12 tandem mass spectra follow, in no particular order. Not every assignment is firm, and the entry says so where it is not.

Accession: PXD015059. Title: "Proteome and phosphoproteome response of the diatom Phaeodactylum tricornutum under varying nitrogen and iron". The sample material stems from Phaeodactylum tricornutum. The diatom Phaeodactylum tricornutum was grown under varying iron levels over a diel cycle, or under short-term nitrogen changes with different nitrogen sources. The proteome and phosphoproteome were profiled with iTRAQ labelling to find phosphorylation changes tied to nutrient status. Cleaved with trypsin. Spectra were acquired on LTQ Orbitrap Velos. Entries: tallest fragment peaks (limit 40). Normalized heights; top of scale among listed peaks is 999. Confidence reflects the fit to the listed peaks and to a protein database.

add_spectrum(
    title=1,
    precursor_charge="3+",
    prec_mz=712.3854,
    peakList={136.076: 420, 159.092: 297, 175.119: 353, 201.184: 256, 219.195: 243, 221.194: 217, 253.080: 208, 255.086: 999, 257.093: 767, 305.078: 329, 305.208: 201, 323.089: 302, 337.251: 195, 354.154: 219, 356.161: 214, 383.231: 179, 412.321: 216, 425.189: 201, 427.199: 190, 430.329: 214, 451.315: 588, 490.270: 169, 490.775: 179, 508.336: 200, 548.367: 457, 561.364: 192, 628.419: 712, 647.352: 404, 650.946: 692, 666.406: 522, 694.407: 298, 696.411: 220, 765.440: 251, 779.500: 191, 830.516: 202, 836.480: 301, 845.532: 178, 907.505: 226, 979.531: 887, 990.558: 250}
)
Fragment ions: y1+ at 175.119; y9++ at 490.270; y9++ isotope at 490.775; a3+ at 666.406; b3+ at 694.407; y6+ at 696.411; b4+ at 765.440; b5+ at 836.480; b6+ at 907.505; y9+ at 979.531; b7-H2O+ at 990.558
ID: (itraq8)-FLEAAATFPADALLSHR selected as M+1 [80%]

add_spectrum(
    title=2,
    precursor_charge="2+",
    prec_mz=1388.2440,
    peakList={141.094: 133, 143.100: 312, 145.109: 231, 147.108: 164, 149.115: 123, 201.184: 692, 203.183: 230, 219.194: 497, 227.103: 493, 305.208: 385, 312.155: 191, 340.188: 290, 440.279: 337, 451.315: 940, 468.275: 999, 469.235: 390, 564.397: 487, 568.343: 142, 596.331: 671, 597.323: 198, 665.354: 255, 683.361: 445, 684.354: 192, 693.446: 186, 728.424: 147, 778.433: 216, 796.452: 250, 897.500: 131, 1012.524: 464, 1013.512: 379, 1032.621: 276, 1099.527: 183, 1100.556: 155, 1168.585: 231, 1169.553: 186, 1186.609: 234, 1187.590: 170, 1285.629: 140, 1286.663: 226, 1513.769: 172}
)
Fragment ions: internal EP at 227.103; internal PEL at 340.188; a1+ at 440.279; y1+ at 451.315; b1+ at 468.275; y2+ at 564.397; a2+ at 568.343; b2+ at 596.331; b3-H2O+ at 665.354; b3+ at 683.361; y3+ at 693.446; b4-H2O+ at 778.433; b4+ at 796.452; b5+ at 897.500; b6+ at 1012.524; y6+ at 1032.621; b8-H2O+ at 1168.585; b8-NH3+ at 1169.553; b8+ at 1186.609; b11+ at 1513.769
ID: (itraq8)-YQSLTDSSVLDTEPELQ(deam)IK(itraq8) [90%]
Precursor mass error: +1.7 ppm | Bonds covered: 12 of 18 | From protein: Heat shock protein 90 (Q5DK78)

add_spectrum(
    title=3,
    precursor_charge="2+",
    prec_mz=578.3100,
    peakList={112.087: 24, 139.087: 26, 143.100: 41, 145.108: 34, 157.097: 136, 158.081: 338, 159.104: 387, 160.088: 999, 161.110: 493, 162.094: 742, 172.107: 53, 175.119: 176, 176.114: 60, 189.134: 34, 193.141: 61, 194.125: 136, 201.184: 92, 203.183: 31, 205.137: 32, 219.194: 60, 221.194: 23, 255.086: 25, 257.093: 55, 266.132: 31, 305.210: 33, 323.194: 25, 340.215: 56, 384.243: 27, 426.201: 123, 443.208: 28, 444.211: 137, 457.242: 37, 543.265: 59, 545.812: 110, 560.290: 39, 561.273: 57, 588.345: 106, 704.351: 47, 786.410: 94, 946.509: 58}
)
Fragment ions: Imm-R-NH3 at 112.087; y1+ at 175.119; intact tag at 305.210; prec-CH4SO++ at 545.812; y5+ at 588.345; b4-CH4SO+ at 704.351
ID: (itraq8)-M(ox)DSNVLR selected as M+1 [35%]

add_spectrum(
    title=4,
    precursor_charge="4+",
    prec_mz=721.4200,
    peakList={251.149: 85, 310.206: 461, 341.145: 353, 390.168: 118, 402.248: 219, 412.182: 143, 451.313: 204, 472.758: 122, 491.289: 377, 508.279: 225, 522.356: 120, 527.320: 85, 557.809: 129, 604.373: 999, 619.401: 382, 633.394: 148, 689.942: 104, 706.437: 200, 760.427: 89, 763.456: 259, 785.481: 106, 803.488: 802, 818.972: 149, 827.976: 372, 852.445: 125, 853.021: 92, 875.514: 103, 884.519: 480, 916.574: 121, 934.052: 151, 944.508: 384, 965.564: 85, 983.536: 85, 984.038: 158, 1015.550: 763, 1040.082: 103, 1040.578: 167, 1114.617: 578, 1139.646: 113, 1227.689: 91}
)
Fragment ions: internal LH at 251.149; y3++ at 310.206; internal PAGD at 341.145; internal LEM(ox) at 390.168; y5++ at 402.248; internal PAGDA at 412.182; y1+ at 451.313; b1+ at 491.289; y2+ at 522.356; y7++ at 527.320; b2+ at 604.373; y3+ at 619.401; y9++ at 633.394; y10++ at 689.942; y4+ at 706.437; y11++ at 763.456; y5-H2O+ at 785.481; y5+ at 803.488; y12-H2O++ at 818.972; y12++ at 827.976; y13-H2O++ at 875.514; y13++ at 884.519; y6+ at 916.574; y14++ at 934.052; b6+ at 944.508; b15++ at 983.536; b15++ isotope at 984.038; b7+ at 1015.550; b16++ at 1040.082; b16++ isotope at 1040.578; b8+ at 1114.617; y19++ at 1139.646; b9+ at 1227.689
ID: (itraq8)-WLPAGDAVLEM(ox)IVLHLPSPAK(itraq8) selected as M+1 [99%]
Bonds covered: 16 of 20 | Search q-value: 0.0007 | From protein: Tr-type G domain-containing protein (PTTT1_LOCUS10886, A0A8J9X1A3)

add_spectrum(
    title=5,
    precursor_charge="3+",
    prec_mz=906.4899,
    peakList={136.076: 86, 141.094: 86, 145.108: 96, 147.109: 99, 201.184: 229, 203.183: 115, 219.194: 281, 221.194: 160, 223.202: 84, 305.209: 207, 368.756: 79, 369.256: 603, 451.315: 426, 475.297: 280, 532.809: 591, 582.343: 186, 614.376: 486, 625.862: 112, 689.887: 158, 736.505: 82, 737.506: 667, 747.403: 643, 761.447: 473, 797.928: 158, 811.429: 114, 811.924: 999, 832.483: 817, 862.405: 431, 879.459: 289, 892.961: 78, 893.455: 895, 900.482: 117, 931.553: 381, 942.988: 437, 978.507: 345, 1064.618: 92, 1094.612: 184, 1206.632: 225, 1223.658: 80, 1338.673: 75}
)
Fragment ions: Imm-Y at 136.076; intact tag at 305.209; b1++ at 369.256; y1+ at 451.315; b3++ at 475.297; b4++ at 532.809; b5++ at 582.343; y2+ at 614.376; b6++ at 625.862; b7++ at 689.887; b1+ at 737.506; b8++ at 747.403; y3+ at 761.447; b9++ at 811.924; y4+ at 832.483; b10++ at 893.455; prec-NH3+++ at 900.482; y5+ at 931.553; b11++ at 942.988; b12++ at 978.507; b4+ at 1064.618; y6+ at 1094.612; y7-NH3+ at 1206.632; y7+ at 1223.658; y8+ at 1338.673
ID: (itraq8)-K(itraq8)PDDVSQDEYVAFYK(itraq8) selected as M+1 [99%]
Bonds covered: 13 of 14 | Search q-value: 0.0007 | From protein: Heat shock protein 90 (Q5DK78)

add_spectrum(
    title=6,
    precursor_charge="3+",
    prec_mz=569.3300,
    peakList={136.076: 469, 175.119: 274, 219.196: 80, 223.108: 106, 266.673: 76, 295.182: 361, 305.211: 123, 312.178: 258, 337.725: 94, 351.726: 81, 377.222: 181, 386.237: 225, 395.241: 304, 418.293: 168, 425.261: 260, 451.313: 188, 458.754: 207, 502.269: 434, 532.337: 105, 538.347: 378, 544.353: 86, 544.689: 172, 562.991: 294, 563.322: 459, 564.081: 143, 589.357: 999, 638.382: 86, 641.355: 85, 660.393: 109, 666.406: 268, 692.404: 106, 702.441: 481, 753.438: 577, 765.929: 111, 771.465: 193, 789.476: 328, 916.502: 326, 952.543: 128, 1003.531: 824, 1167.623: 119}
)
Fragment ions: Imm-Y at 136.076; y1+ at 175.119; intact tag at 305.211; y2+ at 312.178; y6++ at 377.222; b1+ at 418.293; y3+ at 425.261; y7++ at 458.754; y8++ at 502.269; b2+ at 532.337; y4+ at 538.347; prec-H2O+++ at 562.991; prec-NH3+++ at 563.322; b3+ at 589.357; y5+ at 666.406; b4+ at 702.441; y6+ at 753.438; b11++ at 765.929; b5-H2O+ at 771.465; b5+ at 789.476; y7+ at 916.502; b6+ at 952.543; y8+ at 1003.531; b8+ at 1167.623
ID: (itraq8)-LNGISYSQLIHR selected as M+1 [99%]
Bonds covered: 11 of 11 | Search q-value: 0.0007 | From protein: Large ribosomal subunit protein bL20c (rpl20, A0T0F6)

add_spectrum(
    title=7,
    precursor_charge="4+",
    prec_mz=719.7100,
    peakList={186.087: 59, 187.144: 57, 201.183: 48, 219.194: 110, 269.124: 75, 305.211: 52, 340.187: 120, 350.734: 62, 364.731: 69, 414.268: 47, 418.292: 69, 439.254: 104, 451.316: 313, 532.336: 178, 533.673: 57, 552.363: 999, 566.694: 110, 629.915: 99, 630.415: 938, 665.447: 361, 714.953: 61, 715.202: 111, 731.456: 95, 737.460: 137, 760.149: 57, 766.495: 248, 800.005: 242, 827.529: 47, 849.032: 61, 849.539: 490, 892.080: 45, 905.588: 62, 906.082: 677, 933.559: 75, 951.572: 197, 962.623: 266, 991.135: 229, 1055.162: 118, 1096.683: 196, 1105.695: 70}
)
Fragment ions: internal GQ at 186.087; intact tag at 305.211; internal PLE at 340.187; b1+ at 418.292; internal PLEV at 439.254; y1+ at 451.316; b2+ at 532.336; y2+ at 552.363; b6++ at 630.415; y3+ at 665.447; prec-H2O++++ at 714.953; prec-NH3++++ at 715.202; y4+ at 766.495; b9++ at 800.005; b5+ at 827.529; b10++ at 849.539; b11++ at 906.082; y6-H2O+ at 933.559; y6+ at 951.572; b12++ at 962.623; b13++ at 991.135; b14++ at 1055.162; b15-H2O++ at 1096.683; b15++ at 1105.695
ID: (itraq8)-LNPVVK(itraq8)PLEVLLGQTITK(itraq8) selected as M+1 [99%]
Bonds covered: 13 of 17 | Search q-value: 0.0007 | From protein: Phosphoglycerate kinase (PGK2, Q9LLY5)

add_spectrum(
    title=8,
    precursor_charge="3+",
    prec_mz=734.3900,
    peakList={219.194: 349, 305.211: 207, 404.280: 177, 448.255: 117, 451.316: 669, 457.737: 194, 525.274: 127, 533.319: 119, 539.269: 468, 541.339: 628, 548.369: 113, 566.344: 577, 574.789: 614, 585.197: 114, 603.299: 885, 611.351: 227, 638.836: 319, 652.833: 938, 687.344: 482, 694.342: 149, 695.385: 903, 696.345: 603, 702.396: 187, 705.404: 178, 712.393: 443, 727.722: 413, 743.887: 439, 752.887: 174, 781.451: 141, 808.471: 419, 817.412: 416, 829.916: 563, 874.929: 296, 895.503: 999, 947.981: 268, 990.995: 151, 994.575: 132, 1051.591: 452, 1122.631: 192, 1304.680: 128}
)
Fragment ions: intact tag at 305.211; b1+ at 404.280; y5++ at 448.255; y1+ at 451.316; b5++ at 457.737; b6++ at 539.269; b2+ at 541.339; y2+ at 566.344; b7++ at 574.789; b8++ at 603.299; b9++ at 652.833; b10-H2O++ at 687.344; y3+ at 695.385; b10++ at 696.345; prec-CH4SO+++ at 712.393; prec-H2O+++ at 727.722; b11-H2O++ at 743.887; b11++ at 752.887; y4+ at 808.471; b12++ at 817.412; y12++ at 829.916; b13++ at 874.929; y5+ at 895.503; y6+ at 994.575; y7+ at 1051.591; y8+ at 1122.631
ID: (itraq8)-VHPM(ox)EYAGVSLEDK(itraq8) selected as M+2 [95%]
Bonds covered: 11 of 13 | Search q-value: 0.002 | From protein: Xaa-Pro aminopeptidase (PHATRDRAFT_11174, B7FVG8)

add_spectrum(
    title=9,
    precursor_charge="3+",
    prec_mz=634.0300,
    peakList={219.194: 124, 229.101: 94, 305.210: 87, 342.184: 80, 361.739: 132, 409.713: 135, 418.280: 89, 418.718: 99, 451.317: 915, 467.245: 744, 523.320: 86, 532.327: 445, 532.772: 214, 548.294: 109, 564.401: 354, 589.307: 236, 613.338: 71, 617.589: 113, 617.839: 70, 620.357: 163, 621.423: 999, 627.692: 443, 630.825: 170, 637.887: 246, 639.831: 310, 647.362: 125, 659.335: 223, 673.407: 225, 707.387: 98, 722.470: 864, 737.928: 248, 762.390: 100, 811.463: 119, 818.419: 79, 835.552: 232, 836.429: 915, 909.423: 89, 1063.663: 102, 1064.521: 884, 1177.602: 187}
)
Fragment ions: internal PM at 229.101; intact tag at 305.210; internal PML at 342.184; y4++ at 361.739; y5++ at 418.280; y1+ at 451.317; y7-H2O++ at 523.320; y7++ at 532.327; y2+ at 564.401; internal PMLTGL at 613.338; b3+ at 620.357; y3+ at 621.423; prec-H2O+++ at 627.692; b4+ at 707.387; y4+ at 722.470; b5-H2O+ at 818.419; y5+ at 835.552; b5+ at 836.429; b7+ at 1064.521; b8+ at 1177.602
ID: (itraq8)-ESVSEPMLTGLK(itraq8) selected as M+1 [99%]
Bonds covered: 8 of 11 | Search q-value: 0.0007

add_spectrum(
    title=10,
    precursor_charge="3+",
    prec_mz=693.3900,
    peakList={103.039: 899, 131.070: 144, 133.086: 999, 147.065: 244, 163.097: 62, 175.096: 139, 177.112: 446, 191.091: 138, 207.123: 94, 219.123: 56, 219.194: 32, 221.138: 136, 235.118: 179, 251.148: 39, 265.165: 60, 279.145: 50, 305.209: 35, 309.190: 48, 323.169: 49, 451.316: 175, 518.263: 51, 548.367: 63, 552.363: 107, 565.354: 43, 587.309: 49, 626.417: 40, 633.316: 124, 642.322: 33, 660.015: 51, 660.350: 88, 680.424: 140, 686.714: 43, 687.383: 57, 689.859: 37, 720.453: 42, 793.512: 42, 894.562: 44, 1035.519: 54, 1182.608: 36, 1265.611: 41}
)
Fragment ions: y1+ at 451.316; y2+ at 552.363; y3+ at 680.424; prec-H2O+++ at 686.714; y4+ at 793.512; y5+ at 894.562; b7+ at 1035.519; b8+ at 1182.608; b9-H2O+ at 1265.611
ID: (itraq8)-EALNSDTFTIQTK(itraq8) selected as M+2 [90%]
Bonds covered: 6 of 12 | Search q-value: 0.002 | From protein: ABC transporter domain-containing protein (PTTT1_LOCUS16744, A0A8J9X2W3)

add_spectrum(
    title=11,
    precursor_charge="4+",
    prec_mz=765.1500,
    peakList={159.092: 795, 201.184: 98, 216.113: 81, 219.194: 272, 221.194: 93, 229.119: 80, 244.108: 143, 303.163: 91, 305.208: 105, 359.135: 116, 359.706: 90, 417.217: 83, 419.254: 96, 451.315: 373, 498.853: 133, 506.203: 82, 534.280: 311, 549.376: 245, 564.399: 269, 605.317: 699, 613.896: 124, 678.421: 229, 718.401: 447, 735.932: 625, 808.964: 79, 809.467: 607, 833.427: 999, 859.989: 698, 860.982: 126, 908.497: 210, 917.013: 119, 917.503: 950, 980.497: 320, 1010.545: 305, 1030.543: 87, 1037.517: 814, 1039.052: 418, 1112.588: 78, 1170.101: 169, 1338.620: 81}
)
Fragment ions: Imm-W at 159.092; internal GW-CO at 216.113; internal ID at 229.119; internal GW at 244.108; internal GWD at 359.135; b1+ at 419.254; y1+ at 451.315; y3++ at 498.853; internal DFGW at 506.203; b2+ at 534.280; y4++ at 549.376; y2+ at 564.399; b3+ at 605.317; y5++ at 613.896; y6++ at 678.421; b4+ at 718.401; y7++ at 735.932; y8++ at 809.467; b5+ at 833.427; y9++ at 859.989; y10-H2O++ at 908.497; y10++ at 917.503; b6+ at 980.497; y11++ at 1010.545; y12-NH3++ at 1030.543; b7+ at 1037.517; y12++ at 1039.052; y13++ at 1112.588; y14++ at 1170.101; b9+ at 1338.620
ID: (itraq8)-NDAIDFGWDTFDEETK(itraq8)LK(itraq8) selected as M+1 [99%]
Bonds covered: 17 of 17 | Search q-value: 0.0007 | From protein: Uncharacterized protein (PTTT1_LOCUS15334, A0A8J9T9Z0)

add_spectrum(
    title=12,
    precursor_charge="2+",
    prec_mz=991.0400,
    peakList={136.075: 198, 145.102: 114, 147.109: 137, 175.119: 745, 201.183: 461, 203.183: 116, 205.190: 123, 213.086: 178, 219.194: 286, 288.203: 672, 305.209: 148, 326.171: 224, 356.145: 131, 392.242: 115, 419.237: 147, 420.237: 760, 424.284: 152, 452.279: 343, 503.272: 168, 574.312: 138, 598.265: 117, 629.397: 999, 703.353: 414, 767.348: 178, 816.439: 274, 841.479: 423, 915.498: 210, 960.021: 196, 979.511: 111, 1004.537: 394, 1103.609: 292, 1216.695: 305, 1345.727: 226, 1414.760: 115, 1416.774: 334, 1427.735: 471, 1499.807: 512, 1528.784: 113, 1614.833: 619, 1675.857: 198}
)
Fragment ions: y1+ at 175.119; a1+ at 424.284; b1+ at 452.279; y12+ at 1427.735; y13+ at 1528.784
ID: (itraq8)-FTPEELEVQSELVR selected as M+1 [60%]